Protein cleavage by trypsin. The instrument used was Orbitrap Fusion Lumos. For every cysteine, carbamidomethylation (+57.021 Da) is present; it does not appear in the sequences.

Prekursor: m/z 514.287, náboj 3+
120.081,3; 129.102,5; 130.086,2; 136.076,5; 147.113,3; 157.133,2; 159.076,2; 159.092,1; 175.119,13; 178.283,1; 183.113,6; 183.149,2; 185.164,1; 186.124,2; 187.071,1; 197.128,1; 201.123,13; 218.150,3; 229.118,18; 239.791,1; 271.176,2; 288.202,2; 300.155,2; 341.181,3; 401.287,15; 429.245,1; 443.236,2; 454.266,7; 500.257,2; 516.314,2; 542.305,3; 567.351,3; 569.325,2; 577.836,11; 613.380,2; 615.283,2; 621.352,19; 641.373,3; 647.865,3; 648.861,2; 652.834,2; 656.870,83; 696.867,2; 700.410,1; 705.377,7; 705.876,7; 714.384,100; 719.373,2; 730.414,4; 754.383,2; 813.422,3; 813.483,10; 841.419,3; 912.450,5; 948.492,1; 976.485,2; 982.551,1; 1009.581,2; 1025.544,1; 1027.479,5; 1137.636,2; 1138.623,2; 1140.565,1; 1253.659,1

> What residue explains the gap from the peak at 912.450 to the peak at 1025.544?
The match is leucine or isoleucine (L/I): gap 113.094, residue mass 113.084.

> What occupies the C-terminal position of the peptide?
That is arginine (R).

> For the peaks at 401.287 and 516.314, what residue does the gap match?
The step is 115.027; aspartate (D) has residue mass 115.027 and matches it.

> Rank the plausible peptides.
IDASQGRPSIDLLR - confident, 99%

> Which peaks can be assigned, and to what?
mz,ion
175.119,y(1)
288.202,y(2)
401.287,y(3)
516.314,y(4)
813.483,y(7)
577.836,y(10)^2+
621.352,y(11)^2+
656.870,y(12)^2+
714.384,y(13)^2+
229.118,b(2)
300.155,b(3)
912.450,b(9)
1025.544,b(10)
1140.565,b(11)
1253.659,b(12)
271.176,y(2)-NH3
1009.581,y(9)-NH3
1137.636,y(10)-NH3
569.325,y(10)-NH3^2+
647.865,y(12)-H2O^2+
705.377,y(13)-H2O^2+
705.876,y(13)-NH3^2+
201.123,a(2)
159.076,internal AS
187.071,internal DA